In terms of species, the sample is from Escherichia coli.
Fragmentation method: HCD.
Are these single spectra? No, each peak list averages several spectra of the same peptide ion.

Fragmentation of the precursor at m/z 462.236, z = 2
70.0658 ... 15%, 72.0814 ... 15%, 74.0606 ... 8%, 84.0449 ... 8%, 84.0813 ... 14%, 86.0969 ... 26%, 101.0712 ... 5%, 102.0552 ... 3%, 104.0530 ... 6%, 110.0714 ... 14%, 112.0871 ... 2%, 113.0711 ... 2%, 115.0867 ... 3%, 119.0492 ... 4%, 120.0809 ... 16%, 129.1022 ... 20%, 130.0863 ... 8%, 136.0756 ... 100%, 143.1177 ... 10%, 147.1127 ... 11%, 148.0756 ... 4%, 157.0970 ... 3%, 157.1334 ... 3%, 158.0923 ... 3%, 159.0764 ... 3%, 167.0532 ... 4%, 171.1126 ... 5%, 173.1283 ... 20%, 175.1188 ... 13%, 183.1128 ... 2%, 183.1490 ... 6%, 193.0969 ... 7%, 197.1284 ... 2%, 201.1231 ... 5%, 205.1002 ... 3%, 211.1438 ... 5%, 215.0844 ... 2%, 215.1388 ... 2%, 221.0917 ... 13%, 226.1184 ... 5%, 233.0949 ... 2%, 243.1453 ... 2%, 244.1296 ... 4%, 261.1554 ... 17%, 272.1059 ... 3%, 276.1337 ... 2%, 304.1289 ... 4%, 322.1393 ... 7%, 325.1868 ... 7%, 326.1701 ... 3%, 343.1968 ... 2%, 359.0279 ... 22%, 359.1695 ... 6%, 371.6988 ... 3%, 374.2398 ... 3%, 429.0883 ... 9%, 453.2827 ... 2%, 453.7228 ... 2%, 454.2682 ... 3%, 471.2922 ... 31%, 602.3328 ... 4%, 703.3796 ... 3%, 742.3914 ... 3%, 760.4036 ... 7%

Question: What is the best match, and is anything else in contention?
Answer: YGTMPLNK
Conf.: very high, 99%

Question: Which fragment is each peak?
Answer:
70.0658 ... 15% [immonium P], 72.0814 ... 15% [?], 74.0606 ... 8% [immonium T], 84.0449 ... 8% [?], 84.0813 ... 14% [immonium K-NH3], 86.0969 ... 26% [immonium L/I], 101.0712 ... 5% [?], 102.0552 ... 3% [?], 104.0530 ... 6% [immonium M], 110.0714 ... 14% [?], 112.0871 ... 2% [?], 113.0711 ... 2% [?], 115.0867 ... 3% [?], 119.0492 ... 4% [?], 120.0809 ... 16% [?], 129.1022 ... 20% [y1-H2O], 130.0863 ... 8% [y1-NH3], 136.0756 ... 100% [immonium Y], 143.1177 ... 10% [?], 147.1127 ... 11% [y1], 148.0756 ... 4% [?], 157.0970 ... 3% [?], 157.1334 ... 3% [?], 158.0923 ... 3% [?], 159.0764 ... 3% [GT internal], 167.0532 ... 4% [?], 171.1126 ... 5% [?], 173.1283 ... 20% [?], 175.1188 ... 13% [?], 183.1128 ... 2% [?], 183.1490 ... 6% [PL-CO internal], 193.0969 ... 7% [a2], 197.1284 ... 2% [?], 201.1231 ... 5% [?], 205.1002 ... 3% [TM-CO internal], 211.1438 ... 5% [PL internal], 215.0844 ... 2% [TM-H2O internal], 215.1388 ... 2% [?], 221.0917 ... 13% [b2], 226.1184 ... 5% [?], 233.0949 ... 2% [TM internal], 243.1453 ... 2% [y2-H2O], 244.1296 ... 4% [y2-NH3], 261.1554 ... 17% [y2], 272.1059 ... 3% [?], 276.1337 ... 2% [?], 304.1289 ... 4% [b3-H2O], 322.1393 ... 7% [b3], 325.1868 ... 7% [PLN internal], 326.1701 ... 3% [?], 343.1968 ... 2% [?], 359.0279 ... 22% [?], 359.1695 ... 6% [?], 371.6988 ... 3% [y7-H2O++], 374.2398 ... 3% [y3], 429.0883 ... 9% [?], 453.2827 ... 2% [y4-H2O], 453.7228 ... 2% [prec-NH3++], 454.2682 ... 3% [y4-NH3], 471.2922 ... 31% [y4], 602.3328 ... 4% [y5], 703.3796 ... 3% [y6], 742.3914 ... 3% [y7-H2O], 760.4036 ... 7% [y7]

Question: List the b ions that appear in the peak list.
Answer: b2 and b3.

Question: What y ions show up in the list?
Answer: y1, y2, y3, y4, y5, y6 and y7.

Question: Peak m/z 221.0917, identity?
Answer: For m/z 221.0917, the assignment is b2: the first 2 residues (YG), charge 1+.